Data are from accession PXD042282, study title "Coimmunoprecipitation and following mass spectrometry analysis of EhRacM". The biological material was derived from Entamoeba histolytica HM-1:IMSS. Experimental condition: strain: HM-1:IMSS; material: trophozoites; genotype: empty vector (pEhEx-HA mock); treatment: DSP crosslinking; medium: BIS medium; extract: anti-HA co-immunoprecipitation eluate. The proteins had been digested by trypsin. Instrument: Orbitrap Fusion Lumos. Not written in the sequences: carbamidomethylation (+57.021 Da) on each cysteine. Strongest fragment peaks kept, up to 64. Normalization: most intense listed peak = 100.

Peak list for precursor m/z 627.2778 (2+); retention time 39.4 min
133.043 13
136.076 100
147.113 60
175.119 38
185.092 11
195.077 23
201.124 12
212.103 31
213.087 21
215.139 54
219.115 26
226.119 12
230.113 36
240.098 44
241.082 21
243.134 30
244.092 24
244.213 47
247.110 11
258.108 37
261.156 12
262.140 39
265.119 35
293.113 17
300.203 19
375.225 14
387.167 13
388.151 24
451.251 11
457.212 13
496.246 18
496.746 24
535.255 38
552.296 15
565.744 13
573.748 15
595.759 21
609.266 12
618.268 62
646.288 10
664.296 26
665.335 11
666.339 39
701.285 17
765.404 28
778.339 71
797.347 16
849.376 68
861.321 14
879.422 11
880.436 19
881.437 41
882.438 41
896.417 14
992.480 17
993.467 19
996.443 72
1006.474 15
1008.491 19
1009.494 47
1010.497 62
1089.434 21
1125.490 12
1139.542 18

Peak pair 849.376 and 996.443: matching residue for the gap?
The residue mass of phenylalanine (F) is 147.068, which matches the gap of 147.067.

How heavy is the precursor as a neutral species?
That works out to 1252.541 Da: (m/z − 1.00728) × 2.

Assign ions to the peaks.
133.04 is imm C(cam) | 147.11 is y1 | 230.11 is a2 | 240.10 is b2-H2O | 241.08 is b2-NH3 | 258.11 is b2 | 262.14 is y2 | 375.23 is y3 | 387.17 is b3-H2O | 388.15 is b3-NH3 | 535.26 is y4 | 618.27 is prec-H2O++ | 646.29 is y5-H2O | 664.30 is y5 | 701.29 is b6-H2O | 778.34 is y6 | 849.38 is y7 | 861.32 is b7-H2O | 996.44 is y8 | 1089.43 is b9-H2O | 1125.49 is y9

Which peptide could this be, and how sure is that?
QEFANECLDK (99%)

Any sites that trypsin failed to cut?
Missed cleavages: none.

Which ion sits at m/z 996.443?
The signal at m/z 996.443 corresponds to y8, namely the last 8 residues (FANECLDK), charge 1+.